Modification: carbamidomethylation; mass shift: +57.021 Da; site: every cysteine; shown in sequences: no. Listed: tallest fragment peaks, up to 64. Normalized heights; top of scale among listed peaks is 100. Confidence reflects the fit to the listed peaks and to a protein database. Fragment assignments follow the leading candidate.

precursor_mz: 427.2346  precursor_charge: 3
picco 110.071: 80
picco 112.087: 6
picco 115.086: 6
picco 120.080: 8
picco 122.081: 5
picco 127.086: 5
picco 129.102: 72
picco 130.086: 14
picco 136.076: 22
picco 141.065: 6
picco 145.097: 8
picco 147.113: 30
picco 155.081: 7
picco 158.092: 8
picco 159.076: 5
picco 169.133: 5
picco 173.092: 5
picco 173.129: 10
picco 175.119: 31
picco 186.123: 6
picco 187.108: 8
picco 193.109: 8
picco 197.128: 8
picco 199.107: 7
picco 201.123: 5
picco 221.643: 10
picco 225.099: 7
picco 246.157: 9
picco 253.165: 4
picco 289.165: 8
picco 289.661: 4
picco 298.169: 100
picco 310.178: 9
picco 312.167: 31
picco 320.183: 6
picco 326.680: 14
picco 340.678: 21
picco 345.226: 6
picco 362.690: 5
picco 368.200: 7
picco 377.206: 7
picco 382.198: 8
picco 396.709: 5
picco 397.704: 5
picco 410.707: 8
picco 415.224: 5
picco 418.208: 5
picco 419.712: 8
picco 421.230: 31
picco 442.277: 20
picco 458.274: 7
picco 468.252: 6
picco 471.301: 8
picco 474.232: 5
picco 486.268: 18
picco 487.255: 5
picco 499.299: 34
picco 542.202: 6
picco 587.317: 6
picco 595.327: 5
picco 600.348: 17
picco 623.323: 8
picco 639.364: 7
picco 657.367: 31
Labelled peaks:
Imm-H: 110.07
y(5): 499.30
y(1): 175.12
y(7): 657.37
b(5)^2: 312.17
parent-18^3: 421.23
b(6)^2: 340.68
y(4): 442.28
b(4): 486.27
y(6): 600.35
y(4)^2: 221.64
y(2): 246.16
b(5): 623.32
y(1)-17: 158.09
b(8)-18^2: 410.71
b(8)^2: 419.71
b(7)-18^2: 382.20
int PV: 197.13
int SH: 225.10
y(7)-18: 639.36
int GP: 155.08
a(4): 458.27
y(3): 345.23
b(4)-18: 468.25
Imm-R-17: 112.09
y(7)-18^2: 320.18
int GT-18: 141.07
int PV-28: 169.13
b(2)-17^2: 127.09
a(5): 595.33
int GT: 159.08
b(2)-17: 253.17
Sequences that fit: {"LRESHGTGPVAR": "99%"}
PTMs: none | Formula: C53H90N20O17 | Calculated mass: 1278.6793 Da | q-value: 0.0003 | Measured neutral mass: 1278.682 Da | Order taken from the database: L1-S4

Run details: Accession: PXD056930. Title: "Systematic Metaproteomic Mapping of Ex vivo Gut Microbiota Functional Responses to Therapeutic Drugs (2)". Ex vivo fecal microbiota cultured with drugs; proteins trypsin-digested; label-free nanoLC-MS/MS on C18 tip column, 1 h gradient, Orbitrap Exploris 480, DDA top-15 HCD. Recorded for this sample: organism: human gut metagenome; material: feces (ex vivo cultured gut microbiota). The digesting enzyme was trypsin. Data were collected with HCD fragmentation on Orbitrap Exploris 480.